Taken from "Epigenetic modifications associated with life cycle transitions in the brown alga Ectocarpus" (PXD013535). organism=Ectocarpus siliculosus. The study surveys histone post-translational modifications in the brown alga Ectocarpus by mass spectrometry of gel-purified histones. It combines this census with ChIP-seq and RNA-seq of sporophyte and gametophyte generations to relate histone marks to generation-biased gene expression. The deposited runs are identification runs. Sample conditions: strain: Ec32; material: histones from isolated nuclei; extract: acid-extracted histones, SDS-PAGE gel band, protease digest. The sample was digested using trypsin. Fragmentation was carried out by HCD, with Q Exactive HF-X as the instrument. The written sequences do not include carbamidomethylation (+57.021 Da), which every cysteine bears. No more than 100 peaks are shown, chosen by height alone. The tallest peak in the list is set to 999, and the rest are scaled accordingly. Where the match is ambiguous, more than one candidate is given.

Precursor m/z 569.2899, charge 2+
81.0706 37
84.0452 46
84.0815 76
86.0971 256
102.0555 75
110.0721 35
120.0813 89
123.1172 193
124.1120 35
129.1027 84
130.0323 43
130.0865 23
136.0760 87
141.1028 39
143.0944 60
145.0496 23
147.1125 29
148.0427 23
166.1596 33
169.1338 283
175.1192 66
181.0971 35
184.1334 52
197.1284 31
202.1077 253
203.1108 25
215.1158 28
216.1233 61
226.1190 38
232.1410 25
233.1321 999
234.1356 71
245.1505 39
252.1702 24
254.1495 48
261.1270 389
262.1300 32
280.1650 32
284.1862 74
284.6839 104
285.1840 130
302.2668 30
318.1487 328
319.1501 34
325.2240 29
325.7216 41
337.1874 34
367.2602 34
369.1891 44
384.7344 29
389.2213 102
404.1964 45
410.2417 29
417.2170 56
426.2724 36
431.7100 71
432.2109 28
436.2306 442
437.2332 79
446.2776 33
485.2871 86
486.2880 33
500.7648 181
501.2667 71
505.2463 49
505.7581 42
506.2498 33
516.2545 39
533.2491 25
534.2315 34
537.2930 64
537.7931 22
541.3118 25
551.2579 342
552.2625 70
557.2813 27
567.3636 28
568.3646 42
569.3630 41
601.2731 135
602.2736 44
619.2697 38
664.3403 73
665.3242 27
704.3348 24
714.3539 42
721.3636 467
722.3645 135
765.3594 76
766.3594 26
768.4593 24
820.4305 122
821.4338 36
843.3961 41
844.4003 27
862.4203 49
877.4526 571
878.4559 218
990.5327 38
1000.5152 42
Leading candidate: M[Oxidation]IGVGIN[Deamidated]GFGR
Reliability: confident
PTMs: oxidation on M1 and deamidation on N7
Intensity explained: 58%
Bond coverage: 9 of 10
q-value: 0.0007
Organism: Ectocarpus siliculosus
Neutral mass: 1136.565 Da
Residues the ladder does not order: G8-F9
Marked peaks: 86.0971 = immonium L/I, 120.0813 = immonium F, 175.1192 = y1, 197.1284 = b2-CH4SO, 215.1158 = y2-NH3, 232.1410 = y2, 233.1321 = a2, 234.1356 = a2 isotope, 254.1495 = b3-CH4SO, 261.1270 = b2, 262.1300 = b2 isotope, 318.1487 = b3, 319.1501 = b3 isotope, 389.2213 = a4, 410.2417 = b5-CH4SO, 417.2170 = b4, 436.2306 = y4, 437.2332 = y4 isotope, 534.2315 = y5-NH3, 537.2930 = precursor-CH4SO²⁺, 537.7931 = precursor-CH4SO²⁺ isotope, 551.2579 = y5, 552.2625 = y5 isotope, 664.3403 = y6, 704.3348 = y7-NH3, 721.3636 = y7, 722.3645 = y7 isotope, 820.4305 = y8, 821.4338 = y8 isotope, 877.4526 = y9, 878.4559 = y9 isotope, 990.5327 = y10